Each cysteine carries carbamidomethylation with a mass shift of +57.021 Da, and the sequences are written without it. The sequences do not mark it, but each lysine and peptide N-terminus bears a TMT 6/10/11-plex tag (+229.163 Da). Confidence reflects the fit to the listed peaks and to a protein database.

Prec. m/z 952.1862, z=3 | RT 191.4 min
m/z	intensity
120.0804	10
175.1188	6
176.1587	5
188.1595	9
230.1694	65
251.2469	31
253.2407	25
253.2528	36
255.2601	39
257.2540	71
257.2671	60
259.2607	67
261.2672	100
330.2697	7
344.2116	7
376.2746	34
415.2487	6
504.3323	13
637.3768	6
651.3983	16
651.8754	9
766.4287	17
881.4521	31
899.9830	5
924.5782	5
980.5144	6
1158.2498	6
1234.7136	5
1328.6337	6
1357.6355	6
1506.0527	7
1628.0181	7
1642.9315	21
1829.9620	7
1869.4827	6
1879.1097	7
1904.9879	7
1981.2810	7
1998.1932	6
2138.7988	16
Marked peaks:
376.2746 y1
504.3323 y2
651.3983 y3
766.4287 y4
881.4521 y5
980.5144 y6
344.2116 b1
415.2487 b2
1642.9315 b11
120.0804 immonium F
230.1694 whole tag
Top candidate: NAKEELGTLIDMTVDDFQK, 99%
Precursor mass error: -1.2 ppm | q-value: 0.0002 | From protein: p24 family protein gamma-2 (MGAL_10B015914, A0A8B6CDR8) | Species: Mytilus galloprovincialis | Neutral mass: 2853.537 Da

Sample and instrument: Organism of origin: Mytilus galloprovincialis. Conditions of this sample: material: oocytes; multiplexed conditions: seawater control, DMSO 1.5 M, ethylene glycol 1.5 M, each cryoprotectant with flash freezing or monitored slow freezing; fraction: 5. Digestion enzyme: trypsin. Instrument = LTQ Orbitrap Elite.